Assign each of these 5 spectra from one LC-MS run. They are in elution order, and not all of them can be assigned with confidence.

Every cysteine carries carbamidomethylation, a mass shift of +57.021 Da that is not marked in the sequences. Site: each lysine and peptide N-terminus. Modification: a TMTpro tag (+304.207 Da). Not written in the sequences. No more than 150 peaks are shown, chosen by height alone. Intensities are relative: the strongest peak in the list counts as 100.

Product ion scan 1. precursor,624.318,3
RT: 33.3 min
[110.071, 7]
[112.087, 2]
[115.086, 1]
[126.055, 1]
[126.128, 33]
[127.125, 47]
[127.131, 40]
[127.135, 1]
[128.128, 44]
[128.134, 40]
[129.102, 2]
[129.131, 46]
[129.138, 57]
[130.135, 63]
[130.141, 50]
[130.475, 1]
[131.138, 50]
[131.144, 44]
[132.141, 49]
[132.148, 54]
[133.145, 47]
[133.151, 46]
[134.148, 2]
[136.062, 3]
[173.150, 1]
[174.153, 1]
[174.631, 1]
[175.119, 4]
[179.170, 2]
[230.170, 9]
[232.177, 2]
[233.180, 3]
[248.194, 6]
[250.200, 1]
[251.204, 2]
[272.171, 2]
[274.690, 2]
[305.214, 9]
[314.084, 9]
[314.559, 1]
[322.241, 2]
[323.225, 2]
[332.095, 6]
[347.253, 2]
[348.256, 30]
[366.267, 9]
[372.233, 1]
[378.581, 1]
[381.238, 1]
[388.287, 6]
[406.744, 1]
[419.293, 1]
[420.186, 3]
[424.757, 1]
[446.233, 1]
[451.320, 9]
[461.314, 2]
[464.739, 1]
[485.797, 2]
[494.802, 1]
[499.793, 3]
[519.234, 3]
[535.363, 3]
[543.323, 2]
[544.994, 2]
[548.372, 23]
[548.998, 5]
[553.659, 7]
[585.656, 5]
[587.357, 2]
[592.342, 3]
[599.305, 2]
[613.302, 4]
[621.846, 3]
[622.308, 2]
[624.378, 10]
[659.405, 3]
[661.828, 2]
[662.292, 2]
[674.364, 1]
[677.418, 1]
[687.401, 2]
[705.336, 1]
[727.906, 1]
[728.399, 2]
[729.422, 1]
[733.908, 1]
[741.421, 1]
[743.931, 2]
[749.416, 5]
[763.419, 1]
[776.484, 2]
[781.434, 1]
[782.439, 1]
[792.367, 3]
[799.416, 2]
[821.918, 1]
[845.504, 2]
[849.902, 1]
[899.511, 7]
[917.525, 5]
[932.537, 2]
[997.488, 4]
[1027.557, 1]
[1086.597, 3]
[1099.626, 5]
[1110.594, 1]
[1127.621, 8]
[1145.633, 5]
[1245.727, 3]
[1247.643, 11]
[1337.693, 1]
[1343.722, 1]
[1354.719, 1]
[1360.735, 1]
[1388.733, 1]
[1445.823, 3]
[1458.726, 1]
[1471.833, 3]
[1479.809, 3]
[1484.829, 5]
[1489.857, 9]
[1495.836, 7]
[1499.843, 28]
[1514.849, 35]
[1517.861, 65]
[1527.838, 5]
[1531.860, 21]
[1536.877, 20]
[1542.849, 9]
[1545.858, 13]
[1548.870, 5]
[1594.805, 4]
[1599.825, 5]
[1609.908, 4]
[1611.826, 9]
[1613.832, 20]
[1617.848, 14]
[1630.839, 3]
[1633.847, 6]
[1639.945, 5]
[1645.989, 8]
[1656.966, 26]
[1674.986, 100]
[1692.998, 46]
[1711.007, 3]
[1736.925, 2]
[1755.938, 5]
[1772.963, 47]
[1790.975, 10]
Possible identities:
- RGS(ph)RSS(ph)VEPK - 0.45
- RGS(ph)RS(ph)SVEPK - 0.40
- RGSRS(ph)S(ph)VEPK - 0.05
The site of the modification is ambiguous.
Observed mass: 1869.932 Da
Matched peaks for the first candidate: tag reporter at 130.135, tag reporter at 129.138, tag reporter at 132.148, tag reporter at 130.141, tag reporter at 131.138, tag reporter at 132.141, tag reporter at 127.125, tag reporter at 133.145, tag reporter at 129.131, tag reporter at 133.151, tag reporter at 131.144, tag reporter at 128.128, tag reporter at 127.131, tag reporter at 128.134, tag reporter at 126.128, y2 at 548.372, intact tag at 305.214, y1 at 451.320, b6-H3PO4 at 997.488, b8-H3PO4 2+ at 613.302, y3-H2O at 659.405, imm R-NH3 at 112.087, y4 at 776.484, b3-H3PO4 at 587.357, b9-H3PO4 2+ at 661.828, y5-H3PO4 at 845.504, tag reporter at 134.148, b1 at 461.314, b8 2+ at 662.292, y6-H3PO4 at 932.537, y2 2+ at 274.690, y3 at 677.418, tag reporter at 127.135, b4-H3PO4 2+ at 372.233, b5 2+ at 464.739

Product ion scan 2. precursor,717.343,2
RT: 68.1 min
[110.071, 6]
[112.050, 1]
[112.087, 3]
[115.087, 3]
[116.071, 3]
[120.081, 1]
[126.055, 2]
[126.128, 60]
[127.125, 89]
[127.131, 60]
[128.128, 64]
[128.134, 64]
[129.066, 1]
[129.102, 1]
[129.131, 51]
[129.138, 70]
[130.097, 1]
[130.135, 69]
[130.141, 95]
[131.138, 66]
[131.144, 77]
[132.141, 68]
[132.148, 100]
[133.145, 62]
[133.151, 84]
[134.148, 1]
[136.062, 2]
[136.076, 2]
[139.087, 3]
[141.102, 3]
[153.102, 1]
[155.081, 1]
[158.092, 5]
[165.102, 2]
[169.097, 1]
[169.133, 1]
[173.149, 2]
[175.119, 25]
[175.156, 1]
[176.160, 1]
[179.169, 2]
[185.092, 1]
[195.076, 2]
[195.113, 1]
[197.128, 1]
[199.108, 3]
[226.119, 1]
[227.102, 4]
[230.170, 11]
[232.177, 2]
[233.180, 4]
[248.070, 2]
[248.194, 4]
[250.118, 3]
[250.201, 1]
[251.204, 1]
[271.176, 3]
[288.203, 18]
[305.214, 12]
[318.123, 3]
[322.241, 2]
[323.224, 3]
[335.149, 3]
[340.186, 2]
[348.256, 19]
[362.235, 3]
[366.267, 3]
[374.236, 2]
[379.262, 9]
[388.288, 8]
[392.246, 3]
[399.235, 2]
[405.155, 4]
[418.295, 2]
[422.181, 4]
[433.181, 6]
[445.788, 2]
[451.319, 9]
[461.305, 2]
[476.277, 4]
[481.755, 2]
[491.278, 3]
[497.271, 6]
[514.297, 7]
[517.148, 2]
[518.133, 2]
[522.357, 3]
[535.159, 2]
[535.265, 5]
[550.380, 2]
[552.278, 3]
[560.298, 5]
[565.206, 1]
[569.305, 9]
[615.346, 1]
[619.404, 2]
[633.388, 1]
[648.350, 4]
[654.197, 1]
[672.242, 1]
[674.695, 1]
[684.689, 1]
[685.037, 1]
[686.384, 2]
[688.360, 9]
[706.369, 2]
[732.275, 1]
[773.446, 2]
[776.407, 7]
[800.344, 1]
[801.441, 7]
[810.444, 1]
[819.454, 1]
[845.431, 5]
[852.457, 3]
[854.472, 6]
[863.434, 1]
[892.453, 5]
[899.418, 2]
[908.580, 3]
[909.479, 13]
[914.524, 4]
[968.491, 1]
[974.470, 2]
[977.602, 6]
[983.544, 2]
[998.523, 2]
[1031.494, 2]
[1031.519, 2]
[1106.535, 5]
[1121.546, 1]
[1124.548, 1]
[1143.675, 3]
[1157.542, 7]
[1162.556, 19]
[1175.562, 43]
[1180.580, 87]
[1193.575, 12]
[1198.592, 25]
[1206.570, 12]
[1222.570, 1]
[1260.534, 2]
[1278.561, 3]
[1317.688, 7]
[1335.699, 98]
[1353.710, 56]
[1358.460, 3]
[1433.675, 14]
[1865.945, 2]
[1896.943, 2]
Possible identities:
- GES(ph)QILSCR - 0.90
PTMs: phosphorylation on S3 | Bonds covered: 8 of 8 | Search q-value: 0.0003 | Observed mass: 1432.671 Da | Residues whose order the peaks leave open: none
Matched peaks: tag reporter at 132.148, tag reporter at 130.141, tag reporter at 127.125, tag reporter at 133.151, tag reporter at 131.144, tag reporter at 129.138, tag reporter at 130.135, tag reporter at 132.141, tag reporter at 131.138, tag reporter at 128.134, tag reporter at 128.128, tag reporter at 133.145, tag reporter at 126.128, tag reporter at 127.131, tag reporter at 129.131, y1 at 175.119, precursor at 1433.675, intact tag at 305.214, b4-H3PO4 at 688.360, y6 at 776.407, b5-H3PO4 at 801.441, y7-H3PO4 at 845.431, y1-NH3 at 158.092, y4 at 535.265, b3-H3PO4 at 560.298, y3-NH3 at 405.155, b6-H3PO4 at 914.524, y3 at 422.181, y5 at 648.350, b1 at 362.235, imm R-NH3 at 112.087, y2-NH3 at 318.123, b2 at 491.278, y2 at 335.149, b5 at 899.418, y8-H3PO4 at 974.470, tag reporter at 134.148

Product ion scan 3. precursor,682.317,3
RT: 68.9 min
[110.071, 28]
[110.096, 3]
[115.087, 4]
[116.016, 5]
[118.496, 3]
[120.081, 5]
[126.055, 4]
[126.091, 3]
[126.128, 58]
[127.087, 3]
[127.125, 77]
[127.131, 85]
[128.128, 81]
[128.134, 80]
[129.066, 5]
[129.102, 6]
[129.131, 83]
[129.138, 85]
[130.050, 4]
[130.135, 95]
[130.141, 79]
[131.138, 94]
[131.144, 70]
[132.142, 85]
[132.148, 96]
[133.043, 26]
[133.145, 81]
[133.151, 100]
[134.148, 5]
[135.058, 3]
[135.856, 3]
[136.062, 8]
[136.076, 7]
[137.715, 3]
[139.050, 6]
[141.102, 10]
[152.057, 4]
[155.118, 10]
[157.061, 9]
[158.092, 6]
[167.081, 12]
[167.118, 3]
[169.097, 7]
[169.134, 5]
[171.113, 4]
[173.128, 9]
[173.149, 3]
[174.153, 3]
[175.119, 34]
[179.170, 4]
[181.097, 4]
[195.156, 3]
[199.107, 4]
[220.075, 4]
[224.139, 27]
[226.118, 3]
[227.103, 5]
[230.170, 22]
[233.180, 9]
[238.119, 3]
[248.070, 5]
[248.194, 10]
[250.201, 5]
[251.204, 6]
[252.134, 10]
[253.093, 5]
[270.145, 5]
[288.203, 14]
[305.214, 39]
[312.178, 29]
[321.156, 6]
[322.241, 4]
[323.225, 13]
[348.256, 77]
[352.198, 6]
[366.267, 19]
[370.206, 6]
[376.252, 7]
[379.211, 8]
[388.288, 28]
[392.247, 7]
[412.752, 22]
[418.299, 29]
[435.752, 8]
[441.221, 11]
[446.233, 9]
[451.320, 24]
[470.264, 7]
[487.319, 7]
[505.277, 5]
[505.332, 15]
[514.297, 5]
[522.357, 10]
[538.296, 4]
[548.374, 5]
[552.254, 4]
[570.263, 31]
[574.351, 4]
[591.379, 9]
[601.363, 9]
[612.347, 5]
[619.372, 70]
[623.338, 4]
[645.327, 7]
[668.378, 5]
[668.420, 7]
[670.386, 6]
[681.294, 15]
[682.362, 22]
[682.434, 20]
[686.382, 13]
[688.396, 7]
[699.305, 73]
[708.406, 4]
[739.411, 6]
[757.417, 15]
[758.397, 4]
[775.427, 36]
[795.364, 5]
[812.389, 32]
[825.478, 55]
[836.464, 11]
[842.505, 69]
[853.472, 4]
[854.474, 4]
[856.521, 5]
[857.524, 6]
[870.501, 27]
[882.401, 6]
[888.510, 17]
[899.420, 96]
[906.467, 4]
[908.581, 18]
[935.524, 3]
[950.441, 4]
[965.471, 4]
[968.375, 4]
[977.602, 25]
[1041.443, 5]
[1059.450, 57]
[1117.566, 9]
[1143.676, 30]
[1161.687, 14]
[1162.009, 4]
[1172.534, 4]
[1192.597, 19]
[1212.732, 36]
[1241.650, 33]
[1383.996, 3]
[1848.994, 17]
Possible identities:
- LSNSS(ph)LCSIEEEHR - 0.70
- LSNS(ph)SLCSIEEEHR - 0.25
The site of the modification is ambiguous.
Observed mass: 2043.929 Da
Matched peaks for the first candidate: tag reporter at 133.151, y7 at 899.420, tag reporter at 132.148, tag reporter at 130.135, tag reporter at 131.138, tag reporter at 127.131, tag reporter at 132.142, tag reporter at 129.138, tag reporter at 129.131, tag reporter at 128.128, tag reporter at 133.145, tag reporter at 128.134, tag reporter at 130.141, tag reporter at 127.125, y5 at 699.305, tag reporter at 131.144, b3 at 619.372, tag reporter at 126.128, y8 at 1059.450, intact tag at 305.214, b5-H3PO4 at 775.427, y1 at 175.119, y6 at 812.389, y4 at 570.263, b1 at 418.299, y2 at 312.178, imm H at 110.071, imm C(cam) at 133.043, b6-H3PO4 at 888.510, b2 at 505.332, y3 at 441.221, a3 at 591.379, b3-H2O at 601.363, b4-H2O at 688.396, b2-H2O at 487.319, y7-NH3 at 882.401, y1-NH3 at 158.092, y6-NH3 at 795.364, y8-H2O at 1041.443, tag reporter at 134.148, y9 at 1172.534, y4-H2O at 552.254

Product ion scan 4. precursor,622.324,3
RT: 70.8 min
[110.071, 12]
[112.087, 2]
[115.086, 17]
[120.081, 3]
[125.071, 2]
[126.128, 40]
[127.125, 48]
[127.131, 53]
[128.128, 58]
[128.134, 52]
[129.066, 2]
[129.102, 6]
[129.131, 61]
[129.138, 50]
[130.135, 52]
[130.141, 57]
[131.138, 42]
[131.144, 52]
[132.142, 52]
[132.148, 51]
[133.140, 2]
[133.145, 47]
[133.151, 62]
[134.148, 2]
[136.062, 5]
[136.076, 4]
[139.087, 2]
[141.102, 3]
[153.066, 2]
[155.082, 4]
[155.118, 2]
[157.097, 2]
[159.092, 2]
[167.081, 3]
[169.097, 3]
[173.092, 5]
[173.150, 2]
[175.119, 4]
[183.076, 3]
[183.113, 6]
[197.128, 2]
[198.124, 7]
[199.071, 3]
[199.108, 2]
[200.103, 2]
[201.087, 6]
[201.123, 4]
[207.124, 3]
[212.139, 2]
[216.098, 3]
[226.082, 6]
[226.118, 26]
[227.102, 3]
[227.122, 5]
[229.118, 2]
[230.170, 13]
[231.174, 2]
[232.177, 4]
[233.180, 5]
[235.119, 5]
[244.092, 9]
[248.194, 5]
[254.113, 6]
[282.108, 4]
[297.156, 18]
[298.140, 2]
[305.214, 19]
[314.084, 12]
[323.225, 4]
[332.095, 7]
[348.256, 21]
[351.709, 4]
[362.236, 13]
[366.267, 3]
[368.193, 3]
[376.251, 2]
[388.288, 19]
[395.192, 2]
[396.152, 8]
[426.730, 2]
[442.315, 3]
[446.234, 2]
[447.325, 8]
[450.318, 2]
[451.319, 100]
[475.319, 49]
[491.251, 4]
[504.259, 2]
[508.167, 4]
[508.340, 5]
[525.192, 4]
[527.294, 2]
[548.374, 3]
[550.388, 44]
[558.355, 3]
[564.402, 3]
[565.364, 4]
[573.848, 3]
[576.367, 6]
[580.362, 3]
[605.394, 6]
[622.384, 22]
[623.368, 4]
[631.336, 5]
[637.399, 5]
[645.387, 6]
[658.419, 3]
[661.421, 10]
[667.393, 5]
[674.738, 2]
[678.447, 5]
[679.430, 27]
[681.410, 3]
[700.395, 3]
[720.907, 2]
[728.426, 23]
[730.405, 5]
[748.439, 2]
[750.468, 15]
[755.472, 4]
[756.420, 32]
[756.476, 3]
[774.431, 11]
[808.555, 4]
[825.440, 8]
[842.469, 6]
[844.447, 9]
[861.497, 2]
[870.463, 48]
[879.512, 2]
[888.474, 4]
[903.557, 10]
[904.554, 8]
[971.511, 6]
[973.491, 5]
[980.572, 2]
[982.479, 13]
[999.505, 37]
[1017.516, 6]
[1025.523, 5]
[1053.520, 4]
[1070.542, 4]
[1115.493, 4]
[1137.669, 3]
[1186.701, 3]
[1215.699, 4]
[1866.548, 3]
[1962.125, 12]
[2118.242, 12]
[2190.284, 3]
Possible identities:
- GITS(ph)ENEAEVK - 0.98
PTMs: phosphorylation on S4 | Bonds covered: 8 of 10 | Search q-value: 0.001 | Observed mass: 1863.950 Da | Residues whose order the peaks leave open: S4-N6
Matched peaks: y1 at 451.319, tag reporter at 133.151, tag reporter at 129.131, tag reporter at 128.128, tag reporter at 130.141, tag reporter at 127.131, tag reporter at 131.144, tag reporter at 132.142, tag reporter at 128.134, tag reporter at 130.135, tag reporter at 132.148, tag reporter at 129.138, b2 at 475.319, tag reporter at 127.125, tag reporter at 133.145, y2 at 550.388, tag reporter at 131.138, tag reporter at 126.128, y3 at 679.430, intact tag at 305.214, y4 at 750.468, b1 at 362.236, b5-H3PO4 at 774.431, y3-H2O at 661.421, a2 at 447.325, b3 at 576.367, b4-H3PO4 at 645.387, b7-H3PO4 at 1017.516, b6-H3PO4 at 888.474, b7 at 1115.493, b3-H2O at 558.355, a3 at 548.374, y5 at 879.512, y5-H2O at 861.497, tag reporter at 134.148, tag reporter at 133.140

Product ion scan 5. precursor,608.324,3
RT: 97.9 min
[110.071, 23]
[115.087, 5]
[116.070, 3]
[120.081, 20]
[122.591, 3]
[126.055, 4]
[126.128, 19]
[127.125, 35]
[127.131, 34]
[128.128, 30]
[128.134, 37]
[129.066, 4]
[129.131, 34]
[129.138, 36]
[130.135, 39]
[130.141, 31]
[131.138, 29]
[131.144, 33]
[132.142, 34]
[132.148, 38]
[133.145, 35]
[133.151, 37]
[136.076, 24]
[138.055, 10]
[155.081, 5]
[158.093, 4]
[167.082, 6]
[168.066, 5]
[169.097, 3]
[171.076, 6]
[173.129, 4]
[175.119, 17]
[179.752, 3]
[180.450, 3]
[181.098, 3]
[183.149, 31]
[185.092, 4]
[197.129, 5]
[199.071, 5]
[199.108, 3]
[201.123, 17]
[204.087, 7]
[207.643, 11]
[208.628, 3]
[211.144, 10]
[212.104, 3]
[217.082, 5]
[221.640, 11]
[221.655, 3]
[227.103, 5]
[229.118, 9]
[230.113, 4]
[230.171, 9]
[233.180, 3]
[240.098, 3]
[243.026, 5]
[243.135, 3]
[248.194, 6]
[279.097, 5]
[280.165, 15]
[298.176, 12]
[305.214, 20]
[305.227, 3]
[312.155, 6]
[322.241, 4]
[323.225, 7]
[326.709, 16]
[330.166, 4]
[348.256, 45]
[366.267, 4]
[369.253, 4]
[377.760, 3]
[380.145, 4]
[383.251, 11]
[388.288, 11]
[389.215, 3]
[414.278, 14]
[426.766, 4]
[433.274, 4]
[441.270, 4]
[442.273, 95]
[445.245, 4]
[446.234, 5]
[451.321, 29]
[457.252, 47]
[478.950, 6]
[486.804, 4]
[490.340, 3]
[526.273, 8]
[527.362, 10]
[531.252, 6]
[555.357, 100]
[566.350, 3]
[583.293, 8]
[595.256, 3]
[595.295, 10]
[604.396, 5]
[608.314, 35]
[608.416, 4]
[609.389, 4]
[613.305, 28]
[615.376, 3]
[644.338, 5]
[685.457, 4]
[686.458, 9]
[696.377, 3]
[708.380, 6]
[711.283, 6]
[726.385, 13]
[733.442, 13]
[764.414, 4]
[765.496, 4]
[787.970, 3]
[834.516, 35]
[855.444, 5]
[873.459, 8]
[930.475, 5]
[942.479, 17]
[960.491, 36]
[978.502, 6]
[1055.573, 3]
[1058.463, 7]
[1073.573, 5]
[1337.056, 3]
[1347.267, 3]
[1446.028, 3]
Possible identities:
- HLPLSFLSS(ph)PGQR - 0.95
PTMs: phosphorylation on S9 | Bonds covered: 8 of 12 | Observed mass: 1821.950 Da | Residues whose order the peaks leave open: F6-L7, S8-S9, P10-Q12
Matched peaks: b2 at 555.357, b1 at 442.273, y4 at 457.252, tag reporter at 130.135, tag reporter at 132.148, tag reporter at 128.134, tag reporter at 133.151, tag reporter at 129.138, y9-H3PO4 at 960.491, tag reporter at 127.125, tag reporter at 133.145, b5-H2O at 834.516, tag reporter at 129.131, tag reporter at 127.131, tag reporter at 132.142, tag reporter at 131.144, int LP-CO at 183.149, tag reporter at 130.141, tag reporter at 128.128, tag reporter at 131.138, y6-H3PO4 at 613.305, imm H at 110.071, imm F at 120.081, intact tag at 305.214, tag reporter at 126.128, y1 at 175.119, int LS at 201.123, b3 2+ at 326.709, int PLS-H2O at 280.165, a1 at 414.278, y7-H3PO4 at 726.385, int PLS at 298.176, b1 2+ at 221.640, b4 2+ at 383.251, int LP at 211.144, a2 at 527.362, y8-H3PO4 at 873.459, y5-H3PO4 at 526.273, y9 at 1058.463, y6 at 711.283, int PG at 155.081, y10-H3PO4 at 1073.573, b5 2+ at 426.766, int PLSF at 445.245, b4 at 765.496, y1-NH3 at 158.093, int LS-CO at 173.129

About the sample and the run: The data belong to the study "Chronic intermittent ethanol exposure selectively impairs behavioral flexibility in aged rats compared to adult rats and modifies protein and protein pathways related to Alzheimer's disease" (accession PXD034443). The biological source of the sample is Rattus norvegicus. Conditions of this sample: material: hippocampus; time: aged (70 weeks old at start); extract: phosphopeptide enrichment; tmt mix: ethanol gavage and water gavage rats; fraction: 5. Protease used: trypsin. Note that the instrument was Q Exactive HF.